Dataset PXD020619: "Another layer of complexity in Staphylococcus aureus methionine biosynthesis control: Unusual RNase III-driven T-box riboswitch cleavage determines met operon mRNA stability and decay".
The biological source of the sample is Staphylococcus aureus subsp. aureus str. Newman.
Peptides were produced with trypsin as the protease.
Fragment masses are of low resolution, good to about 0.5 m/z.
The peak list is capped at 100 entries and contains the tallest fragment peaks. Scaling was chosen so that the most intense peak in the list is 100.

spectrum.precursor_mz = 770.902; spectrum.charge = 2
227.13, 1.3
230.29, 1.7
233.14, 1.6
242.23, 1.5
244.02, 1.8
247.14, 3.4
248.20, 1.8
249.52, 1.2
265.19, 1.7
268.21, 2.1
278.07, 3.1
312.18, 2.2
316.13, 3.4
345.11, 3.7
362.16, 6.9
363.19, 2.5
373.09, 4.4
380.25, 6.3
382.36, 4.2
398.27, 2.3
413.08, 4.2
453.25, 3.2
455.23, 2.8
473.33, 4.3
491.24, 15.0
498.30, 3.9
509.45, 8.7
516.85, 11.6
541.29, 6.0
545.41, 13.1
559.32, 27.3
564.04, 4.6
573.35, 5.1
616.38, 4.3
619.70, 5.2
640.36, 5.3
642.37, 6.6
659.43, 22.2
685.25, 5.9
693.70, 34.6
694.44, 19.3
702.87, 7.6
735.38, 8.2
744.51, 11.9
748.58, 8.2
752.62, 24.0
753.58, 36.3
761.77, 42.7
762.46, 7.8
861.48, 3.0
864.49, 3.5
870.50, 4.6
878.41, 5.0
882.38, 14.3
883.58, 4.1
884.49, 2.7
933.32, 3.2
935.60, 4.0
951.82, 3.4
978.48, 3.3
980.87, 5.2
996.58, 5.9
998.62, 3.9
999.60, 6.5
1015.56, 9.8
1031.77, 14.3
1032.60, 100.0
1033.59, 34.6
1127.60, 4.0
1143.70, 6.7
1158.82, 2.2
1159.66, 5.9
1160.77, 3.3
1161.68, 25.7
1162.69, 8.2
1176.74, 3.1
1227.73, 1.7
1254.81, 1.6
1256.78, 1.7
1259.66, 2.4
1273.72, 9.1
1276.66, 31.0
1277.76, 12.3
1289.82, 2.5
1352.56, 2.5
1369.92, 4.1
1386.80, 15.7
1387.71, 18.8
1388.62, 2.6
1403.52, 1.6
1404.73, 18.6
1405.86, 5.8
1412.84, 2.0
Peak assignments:
ion	m/z
y2	268.21
y3	382.36
y4	545.41
y5	659.43
y7	935.60
y8	1032.60
y8^2	516.85
y9	1161.68
y10	1276.66
y11	1404.73
b2	265.19
b3	380.25
b4	509.45
b7	882.38
b8	996.58
b9	1159.66
b10	1273.72
b11	1386.80
y5-NH3	642.37
y8-NH3	1015.56
y9-H2O	1143.70
y10-NH3	1259.66
y11-NH3	1387.71
b2-H2O	247.14
b4-H2O	491.24
b7-H2O	864.49
b8-H2O	978.48
precursor-H2O^2	761.77
b7+i	883.58
y8+i	1033.59
b9+i	1160.77
y9+i	1162.69
y10+i	1277.76
y11-NH3+i	1388.62
y11+i	1405.86
Top candidate: K[Label:13C(6)15N(2)]QDEPYLNYNLK[Label:13C(6)15N(2)] [99%]
Modifications: a heavy SILAC label on K1 and a heavy SILAC label on K12 | Molecular formula: C57[13C]12H105N13[15N]4O22 | Theoretical neutral mass: 1539.7904 Da | Observed mass: 1539.789 Da | Residues whose order the peaks leave open: Y6-L7